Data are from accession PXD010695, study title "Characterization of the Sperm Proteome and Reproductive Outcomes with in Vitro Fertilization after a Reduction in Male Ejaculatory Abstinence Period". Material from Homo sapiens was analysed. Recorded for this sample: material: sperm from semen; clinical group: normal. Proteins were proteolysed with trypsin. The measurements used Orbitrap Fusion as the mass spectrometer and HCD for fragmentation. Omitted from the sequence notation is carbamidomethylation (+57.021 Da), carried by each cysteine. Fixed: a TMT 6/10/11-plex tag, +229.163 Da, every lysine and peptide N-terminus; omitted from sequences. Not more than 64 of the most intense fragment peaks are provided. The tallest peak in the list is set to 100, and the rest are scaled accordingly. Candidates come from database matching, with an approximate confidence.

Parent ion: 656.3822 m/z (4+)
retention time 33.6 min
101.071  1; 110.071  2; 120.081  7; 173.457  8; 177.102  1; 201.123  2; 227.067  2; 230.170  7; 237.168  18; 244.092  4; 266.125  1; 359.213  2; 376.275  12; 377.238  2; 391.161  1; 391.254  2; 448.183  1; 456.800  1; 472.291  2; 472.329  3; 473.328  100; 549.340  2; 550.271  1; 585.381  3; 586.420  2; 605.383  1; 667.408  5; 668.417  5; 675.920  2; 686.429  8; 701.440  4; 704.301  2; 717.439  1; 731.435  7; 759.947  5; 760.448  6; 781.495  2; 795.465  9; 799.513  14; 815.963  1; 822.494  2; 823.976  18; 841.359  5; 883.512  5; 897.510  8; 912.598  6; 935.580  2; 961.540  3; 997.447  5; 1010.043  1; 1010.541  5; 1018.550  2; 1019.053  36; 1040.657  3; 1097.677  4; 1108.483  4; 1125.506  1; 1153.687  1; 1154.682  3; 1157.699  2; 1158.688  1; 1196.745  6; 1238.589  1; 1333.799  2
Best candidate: EILTLLQGVHQGAGFQDIPK
Certainty: very strong
Calculated mass: 2621.4947 Da
Error: +1.9 ppm
Explained intensity: 82%
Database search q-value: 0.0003
Protein's organism: Homo sapiens
Observed mass: 2621.500 Da
Stretches of unproven order: none
Ion assignments:
101.071  1 <imm(Q)>; 110.071  2 <imm(H)>; 120.081  7 <imm(F)>; 173.457  8 <?>; 177.102  1 <?>; 201.123  2 <?>; 227.067  2 <?>; 230.170  7 <cleaved tag>; 237.168  18 <y2++>; 244.092  4 <int. QD>; 266.125  1 <int. HQ>; 359.213  2 <b1>; 376.275  12 <y1>; 377.238  2 <?>; 391.161  1 <int. FQD>; 391.254  2 <?>; 448.183  1 <int. GFQD>; 456.800  1 <?>; 472.291  2 <?>; 472.329  3 <?>; 473.328  100 <y2>; 549.340  2 <?>; 550.271  1 <?>; 585.381  3 <b3>; 586.420  2 <?>; 605.383  1 <?>; 667.408  5 <b10++>; 668.417  5 <b4-H2O>; 675.920  2 <?>; 686.429  8 <b4>; 701.440  4 <y4>; 704.301  2 <?>; 717.439  1 <?>; 731.435  7 <b11++>; 759.947  5 <b12++>; 760.448  6 <b12++ M+1>; 781.495  2 <b5-H2O>; 795.465  9 <b13++>; 799.513  14 <b5>; 815.963  1 <?>; 822.494  2 <?>; 823.976  18 <b14++>; 841.359  5 <?>; 883.512  5 <?>; 897.510  8 <b15++>; 912.598  6 <b6>; 935.580  2 <?>; 961.540  3 <b16++>; 997.447  5 <?>; 1010.043  1 <b17-H2O++>; 1010.541  5 <b17-NH3++>; 1018.550  2 <?>; 1019.053  36 <b17++>; 1040.657  3 <b7>; 1097.677  4 <b8>; 1108.483  4 <?>; 1125.506  1 <?>; 1153.687  1 <?>; 1154.682  3 <?>; 1157.699  2 <?>; 1158.688  1 <?>; 1196.745  6 <b9>; 1238.589  1 <?>; 1333.799  2 <b10>